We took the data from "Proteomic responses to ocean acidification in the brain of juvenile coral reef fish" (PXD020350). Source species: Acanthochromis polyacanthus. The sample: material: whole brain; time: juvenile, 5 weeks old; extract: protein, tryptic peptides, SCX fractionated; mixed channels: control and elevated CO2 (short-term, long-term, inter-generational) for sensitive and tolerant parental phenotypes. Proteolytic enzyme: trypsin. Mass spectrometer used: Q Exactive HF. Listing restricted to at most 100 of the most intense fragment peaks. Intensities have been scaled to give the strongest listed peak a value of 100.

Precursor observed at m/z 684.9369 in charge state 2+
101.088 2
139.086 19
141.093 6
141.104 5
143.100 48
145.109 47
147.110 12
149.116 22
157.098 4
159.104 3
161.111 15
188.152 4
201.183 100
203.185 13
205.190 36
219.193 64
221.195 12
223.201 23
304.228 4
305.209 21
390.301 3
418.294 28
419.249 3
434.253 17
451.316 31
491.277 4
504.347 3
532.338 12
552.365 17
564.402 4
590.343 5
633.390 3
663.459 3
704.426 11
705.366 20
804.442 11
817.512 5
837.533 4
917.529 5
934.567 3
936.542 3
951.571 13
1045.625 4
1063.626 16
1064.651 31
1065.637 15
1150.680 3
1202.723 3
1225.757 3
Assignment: [+304.2054]-INTAITK[+304.2054]
Certainty: 95%
Close rivals: none close
Molecular formula: C47[13C]14H109N15[15N]2O17
Theoretical neutral mass: 1367.8598 Da
Precursor mass error: -0.4 ppm
Intensity explained: 18%
Bond coverage: 6 of 6
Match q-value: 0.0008
Observed mass: 1367.859 Da
Peaks accounted for: {"451.316": "y1", "552.365": "y2", "837.533": "y5", "951.571": "y6", "418.294": "b1", "532.338": "b2", "633.390": "b3", "704.426": "b4", "817.512": "b5", "934.567": "y6-NH3", "390.301": "a1", "504.347": "a2"}